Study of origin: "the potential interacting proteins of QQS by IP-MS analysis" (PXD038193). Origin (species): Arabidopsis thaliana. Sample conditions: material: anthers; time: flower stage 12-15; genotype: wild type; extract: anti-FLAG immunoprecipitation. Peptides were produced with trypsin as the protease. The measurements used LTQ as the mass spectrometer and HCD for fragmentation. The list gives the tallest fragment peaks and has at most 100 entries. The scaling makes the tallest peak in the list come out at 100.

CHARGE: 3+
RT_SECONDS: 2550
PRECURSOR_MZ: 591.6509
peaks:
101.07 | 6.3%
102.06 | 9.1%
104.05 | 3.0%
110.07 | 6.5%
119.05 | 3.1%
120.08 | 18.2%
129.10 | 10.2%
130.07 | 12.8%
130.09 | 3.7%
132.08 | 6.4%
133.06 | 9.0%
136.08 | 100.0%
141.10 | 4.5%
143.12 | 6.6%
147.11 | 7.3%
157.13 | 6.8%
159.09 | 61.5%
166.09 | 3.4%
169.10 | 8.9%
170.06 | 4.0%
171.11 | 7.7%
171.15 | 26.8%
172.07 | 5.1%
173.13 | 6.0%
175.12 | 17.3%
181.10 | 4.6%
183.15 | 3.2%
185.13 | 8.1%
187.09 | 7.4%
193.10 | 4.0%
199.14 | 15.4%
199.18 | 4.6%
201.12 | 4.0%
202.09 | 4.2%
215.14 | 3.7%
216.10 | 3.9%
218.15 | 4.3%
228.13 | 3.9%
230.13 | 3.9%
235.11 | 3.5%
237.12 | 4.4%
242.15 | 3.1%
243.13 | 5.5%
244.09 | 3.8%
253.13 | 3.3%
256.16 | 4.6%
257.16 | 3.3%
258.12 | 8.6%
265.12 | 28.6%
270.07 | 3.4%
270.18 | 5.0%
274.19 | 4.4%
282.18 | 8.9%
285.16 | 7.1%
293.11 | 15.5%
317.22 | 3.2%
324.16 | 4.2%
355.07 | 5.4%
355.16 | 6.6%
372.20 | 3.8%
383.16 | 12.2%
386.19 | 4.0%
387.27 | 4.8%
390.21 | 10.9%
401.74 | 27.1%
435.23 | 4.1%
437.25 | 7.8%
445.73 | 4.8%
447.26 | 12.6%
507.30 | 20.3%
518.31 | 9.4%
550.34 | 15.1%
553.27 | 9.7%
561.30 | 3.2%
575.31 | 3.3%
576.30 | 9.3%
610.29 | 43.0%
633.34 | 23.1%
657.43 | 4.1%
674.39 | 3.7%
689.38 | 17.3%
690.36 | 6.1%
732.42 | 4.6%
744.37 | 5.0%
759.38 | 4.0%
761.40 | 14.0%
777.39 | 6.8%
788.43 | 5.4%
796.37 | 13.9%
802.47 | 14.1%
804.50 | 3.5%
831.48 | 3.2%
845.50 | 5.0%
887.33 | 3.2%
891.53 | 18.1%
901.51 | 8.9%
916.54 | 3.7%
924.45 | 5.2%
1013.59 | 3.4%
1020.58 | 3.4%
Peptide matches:
1. VSHLLPTTYQDMIVR: 99%
Mods: none; Elemental formula: C79H129N21O23S; Explained intensity: 26%; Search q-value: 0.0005; Stretches of unproven order: V1-H3, P6-T8
Interpreted peaks:
* 136.08 = imm Y
* 633.34 = y5
* 175.12 = y1
* 550.34 = b5
* 761.40 = y6
* 518.31 = y4
* 169.10 = b2-H2O
* 437.25 = b4
* 110.07 = imm H
* 101.07 = imm Q
* 924.45 = y7
* 744.37 = y6-NH3
* 387.27 = y3
* 274.19 = y2
* 324.16 = b3
* 372.20 = y6-H2O²⁺
* 257.16 = y2-NH3
* 831.48 = b8-H2O
* 104.05 = imm M